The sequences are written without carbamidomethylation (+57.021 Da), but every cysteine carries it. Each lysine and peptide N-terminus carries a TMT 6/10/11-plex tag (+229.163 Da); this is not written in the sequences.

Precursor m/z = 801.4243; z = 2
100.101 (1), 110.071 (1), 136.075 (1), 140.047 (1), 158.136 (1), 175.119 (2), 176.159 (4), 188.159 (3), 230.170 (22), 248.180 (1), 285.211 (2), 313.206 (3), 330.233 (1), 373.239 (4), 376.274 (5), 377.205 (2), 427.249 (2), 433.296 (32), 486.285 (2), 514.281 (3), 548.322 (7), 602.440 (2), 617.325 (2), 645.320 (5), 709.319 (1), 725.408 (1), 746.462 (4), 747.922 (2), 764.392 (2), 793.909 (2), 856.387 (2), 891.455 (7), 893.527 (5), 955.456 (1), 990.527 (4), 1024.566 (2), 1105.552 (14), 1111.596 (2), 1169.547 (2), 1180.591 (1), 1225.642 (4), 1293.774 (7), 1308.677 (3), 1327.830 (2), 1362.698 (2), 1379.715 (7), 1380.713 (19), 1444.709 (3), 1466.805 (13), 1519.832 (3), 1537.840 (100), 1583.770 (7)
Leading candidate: M[+15.9949]NSMFVVDGK
How sure: 99%
Modifications: oxidation on M1
Chemical formula: C64[13C]8H118N14[15N]2O20S2
Theoretical neutral mass: 1600.8359 Da
Cleavages seen: 9 of 9
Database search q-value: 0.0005
Stretches of unproven order: none
What each peak is: 376.27 (y1), 433.30 (y2), 548.32 (y3), 746.46 (y5), 893.53 (y6), 1024.57 (y7), 1111.60 (y8), 1225.64 (y9), 377.21 (b1), 709.32 (b4), 856.39 (b5), 955.46 (b6), 1169.55 (b8), 427.25 (b2-CH4SO), 514.28 (b3-CH4SO), 645.32 (b4-CH4SO), 891.46 (b6-CH4SO), 990.53 (b7-CH4SO), 1105.55 (b8-CH4SO), 230.17 (intact tag)

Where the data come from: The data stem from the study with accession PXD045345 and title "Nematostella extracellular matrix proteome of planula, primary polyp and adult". Species of origin: Nematostella vectensis. The proteins underwent trypsin digestion. Acquired on Q Exactive.